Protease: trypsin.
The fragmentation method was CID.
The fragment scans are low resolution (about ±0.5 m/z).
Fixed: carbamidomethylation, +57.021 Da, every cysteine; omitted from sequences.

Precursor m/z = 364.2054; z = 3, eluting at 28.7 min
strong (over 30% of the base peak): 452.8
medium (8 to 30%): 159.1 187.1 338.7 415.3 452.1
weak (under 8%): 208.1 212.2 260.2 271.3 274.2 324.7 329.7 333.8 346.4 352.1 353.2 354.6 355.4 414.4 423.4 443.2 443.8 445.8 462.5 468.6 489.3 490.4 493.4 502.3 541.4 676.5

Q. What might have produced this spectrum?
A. SVR[+10.0083]PPEPYK[+8.0142] (99%)

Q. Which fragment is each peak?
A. {"415.3": "y3+", "208.1": "y3++", "452.8": "y7++", "502.3": "y8++", "187.1": "b2+", "676.5": "b6+", "338.7": "b6++", "443.8": "y7-H2O++", "159.1": "a2+"}

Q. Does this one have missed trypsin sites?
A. No missed cleavages.

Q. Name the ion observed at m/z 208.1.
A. Peak m/z 208.1 -> y3++: the last 3 residues (PYK), charge 2+.